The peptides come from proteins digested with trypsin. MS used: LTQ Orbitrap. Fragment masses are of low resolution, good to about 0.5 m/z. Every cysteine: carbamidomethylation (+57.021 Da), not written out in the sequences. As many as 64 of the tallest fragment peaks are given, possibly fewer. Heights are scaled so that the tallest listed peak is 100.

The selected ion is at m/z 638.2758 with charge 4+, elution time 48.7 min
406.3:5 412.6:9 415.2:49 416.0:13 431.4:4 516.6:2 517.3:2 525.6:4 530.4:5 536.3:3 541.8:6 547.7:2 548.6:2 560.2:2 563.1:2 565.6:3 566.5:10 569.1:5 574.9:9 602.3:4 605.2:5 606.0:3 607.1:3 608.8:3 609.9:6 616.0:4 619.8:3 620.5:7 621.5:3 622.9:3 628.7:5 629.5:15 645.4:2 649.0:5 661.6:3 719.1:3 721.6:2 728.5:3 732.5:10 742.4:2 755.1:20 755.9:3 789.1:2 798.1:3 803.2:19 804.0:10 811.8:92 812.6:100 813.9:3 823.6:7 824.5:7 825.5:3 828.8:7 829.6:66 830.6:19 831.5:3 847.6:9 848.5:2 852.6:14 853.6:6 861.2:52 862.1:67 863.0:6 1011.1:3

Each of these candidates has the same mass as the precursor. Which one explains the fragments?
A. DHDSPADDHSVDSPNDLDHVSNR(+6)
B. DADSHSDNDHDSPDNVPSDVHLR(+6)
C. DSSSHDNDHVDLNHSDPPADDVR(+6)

B fits best. Count the b and y ions that match: 11 for A, 21 for B and 9 for C.

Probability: 99%
Assignments:
* 431.4 = y(3)
* 530.4 = y(4)
* 645.4 = y(5)
* 732.5 = y(6)
* 829.6 = y(7)
* 415.2 = y(7)^2
* 755.1 = b(14)^2
* 811.8 = b(15)^2
* 861.2 = b(16)^2
* 574.9 = b(16)^3
* 852.6 = b(16)-H2O^2
* 803.2 = b(15)-H2O^2 or b(15)-NH3^2
* 830.6 = y(7)+i